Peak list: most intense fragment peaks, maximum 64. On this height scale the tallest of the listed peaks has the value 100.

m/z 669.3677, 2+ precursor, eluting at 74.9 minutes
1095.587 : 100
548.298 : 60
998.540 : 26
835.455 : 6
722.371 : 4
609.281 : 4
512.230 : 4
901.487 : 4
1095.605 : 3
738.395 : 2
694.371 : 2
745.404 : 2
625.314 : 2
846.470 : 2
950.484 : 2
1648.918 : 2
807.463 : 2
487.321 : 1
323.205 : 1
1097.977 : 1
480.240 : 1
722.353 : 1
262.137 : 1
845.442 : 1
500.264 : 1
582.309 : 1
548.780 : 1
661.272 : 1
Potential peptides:
1) ELPPGVEELLNK, probability 99%
Modified residues: none; Elemental formula: C60H100N14O20; Theoretical neutral mass: 1336.7238 Da; Cleavages seen: 6 of 11; Source protein: Major vault protein (MVP, Q3SYU9); Residues: 418-429; Order taken from the database: E1-L2, G5-V6, L9-K12
Peak annotations: internal-PPGVE at 480.240 | y4 at 487.321 | internal-PGVEE at 512.230 | y10++ at 548.298 | internal-PPGVEE at 609.281 | internal-PGVEEL at 625.314 | a7 at 694.371 | b7 at 722.371 | y6 at 745.404 | y8 at 901.487 | y9 at 998.540 | y10 at 1095.605

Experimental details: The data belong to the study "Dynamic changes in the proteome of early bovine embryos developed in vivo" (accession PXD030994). Taxon: Bos taurus. Experimental condition: strain: Holstein (donor dams); material: pooled embryos; setting: developed in vivo; time: 8-12 cell stage. Enzymatic digestion was performed using trypsin. Data were collected on timsTOF Pro.